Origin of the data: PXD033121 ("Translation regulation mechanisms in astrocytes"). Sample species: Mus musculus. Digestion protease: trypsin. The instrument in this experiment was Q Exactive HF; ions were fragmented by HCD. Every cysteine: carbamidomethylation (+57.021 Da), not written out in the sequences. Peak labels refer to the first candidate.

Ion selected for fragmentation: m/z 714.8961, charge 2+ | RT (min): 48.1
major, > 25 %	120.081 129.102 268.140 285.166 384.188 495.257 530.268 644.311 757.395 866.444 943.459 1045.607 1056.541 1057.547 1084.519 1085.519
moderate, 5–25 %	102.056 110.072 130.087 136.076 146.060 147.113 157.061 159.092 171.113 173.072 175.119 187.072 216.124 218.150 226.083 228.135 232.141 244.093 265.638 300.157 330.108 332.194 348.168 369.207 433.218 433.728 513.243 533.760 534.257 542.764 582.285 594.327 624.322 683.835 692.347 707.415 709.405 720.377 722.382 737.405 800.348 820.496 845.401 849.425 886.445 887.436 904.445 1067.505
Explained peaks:
y1-H2O: 129.102
y1-NH3: 130.087
immonium Y: 136.076
y1: 147.113
y2: 218.150
y3: 332.194
b4: 384.188
y4: 495.257
y5: 594.327
y6: 707.415
b7: 722.382
y7: 820.496
y9: 1045.607
Putative peptide: [Gln->pyro-Glu]-QGKSPQLLVYNAK [very high, 99%]
PTMs: cyclisation to pyroglutamate on the N-terminus
Formula: C65H105N17O19
Calculated monoisotopic mass: 1427.7773 Da
Precursor mass error: +0.3 ppm
Bonds covered: 8 of 12
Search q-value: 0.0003